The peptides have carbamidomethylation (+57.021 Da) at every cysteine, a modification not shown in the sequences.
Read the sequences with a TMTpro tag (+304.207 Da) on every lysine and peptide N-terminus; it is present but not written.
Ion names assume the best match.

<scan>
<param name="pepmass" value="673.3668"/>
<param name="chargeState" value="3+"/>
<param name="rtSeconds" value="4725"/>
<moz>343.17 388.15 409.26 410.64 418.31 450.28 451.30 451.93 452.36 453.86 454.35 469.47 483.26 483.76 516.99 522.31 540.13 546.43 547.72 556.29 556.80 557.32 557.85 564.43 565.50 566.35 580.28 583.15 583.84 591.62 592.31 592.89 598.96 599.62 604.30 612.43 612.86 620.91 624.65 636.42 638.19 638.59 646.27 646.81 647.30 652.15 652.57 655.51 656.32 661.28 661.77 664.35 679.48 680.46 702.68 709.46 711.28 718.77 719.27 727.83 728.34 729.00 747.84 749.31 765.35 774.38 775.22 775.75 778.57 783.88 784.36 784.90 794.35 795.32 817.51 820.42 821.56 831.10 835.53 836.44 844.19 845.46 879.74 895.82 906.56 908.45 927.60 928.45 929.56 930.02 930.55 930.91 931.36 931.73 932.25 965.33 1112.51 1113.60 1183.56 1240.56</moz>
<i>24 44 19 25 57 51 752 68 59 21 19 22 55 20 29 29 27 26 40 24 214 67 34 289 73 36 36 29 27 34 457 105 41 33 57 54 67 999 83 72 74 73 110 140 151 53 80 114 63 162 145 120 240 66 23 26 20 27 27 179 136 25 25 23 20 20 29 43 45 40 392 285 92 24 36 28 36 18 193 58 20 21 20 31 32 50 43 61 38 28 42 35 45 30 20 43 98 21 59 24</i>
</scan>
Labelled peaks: b9 2+ 620.91, y1 451.30, b8 2+ 592.31, b12 2+ 784.36, y2 564.43, y3 679.48, b7 2+ 556.80, y5 835.53, b11 2+ 727.83, b7 1112.51, b4 794.35, y2 isotope 565.50, y9 2+ 612.86, y3 isotope 680.46, b8 1183.56, y5 isotope 836.44, b5 908.45, y4 778.57, y5-H2O 817.51, b2 580.28, y6 906.56, y2-H2O 546.43, b4 isotope 795.32, b9 1240.56, b7 isotope 1113.60, y6 2+ 453.86
Top candidate: DCTINGFAGVDLK (prob. 0.99)
Chemical formula: C76[13C]14H146N18[15N]4O27S
Matched intensity: 54%
Observed mass: 2017.079 Da

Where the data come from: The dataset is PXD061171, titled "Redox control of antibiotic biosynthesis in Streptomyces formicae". The sample was sourced from Streptomyces formicae. Conditions of this sample: material: whole-cell biomass; medium: SFM agar; time: 5 days growth. The protease here was trypsin. Run on Orbitrap Eclipse, fragmented with CID. Expect fragment mass errors of up to 0.5 m/z.